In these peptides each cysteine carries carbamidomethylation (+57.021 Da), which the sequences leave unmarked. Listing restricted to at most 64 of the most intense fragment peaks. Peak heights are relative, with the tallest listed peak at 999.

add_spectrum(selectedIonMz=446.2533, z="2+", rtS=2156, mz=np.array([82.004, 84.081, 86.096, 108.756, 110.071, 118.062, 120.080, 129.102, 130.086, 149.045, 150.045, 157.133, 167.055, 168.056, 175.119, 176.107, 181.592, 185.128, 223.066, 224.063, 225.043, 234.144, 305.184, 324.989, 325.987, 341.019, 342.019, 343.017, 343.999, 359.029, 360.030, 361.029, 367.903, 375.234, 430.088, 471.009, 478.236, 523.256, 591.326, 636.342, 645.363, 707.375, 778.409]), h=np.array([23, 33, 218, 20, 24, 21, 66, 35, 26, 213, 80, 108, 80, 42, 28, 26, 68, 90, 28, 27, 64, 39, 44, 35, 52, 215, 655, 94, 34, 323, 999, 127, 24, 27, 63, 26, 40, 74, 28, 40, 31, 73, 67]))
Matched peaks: 234.14 y2 +SK | 305.18 y3 +A | 523.26 y5 +SM | 636.34 y6 +I | 707.38 y7 +A | 778.41 y8 +A | 185.13 b2 +IA | 129.10 y1-H2O | 130.09 y1-NH3 | 157.13 a2 | 84.08 imm(K-NH3) | 86.10 imm(L/I)
Interpretation: IAAISMASK [99%]
Modifications: none | Formula: C38H70N10O12S | Theoretical neutral mass: 890.4895 Da | Intensity explained: 19% | Bonds covered: 6 of 8 | Order taken from the database: S5-M6, S8-K9

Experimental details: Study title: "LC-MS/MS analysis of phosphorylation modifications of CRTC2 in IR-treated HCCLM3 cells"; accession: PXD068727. This one is from Homo sapiens. Sample details: strain: HCCLM3; material: cells; treatment: ionizing irradiation; extract: CRTC2 pull-down, tryptic digest. Proteins were subjected to digestion with trypsin. Fragment spectra were generated by HCD and measured on Orbitrap Eclipse.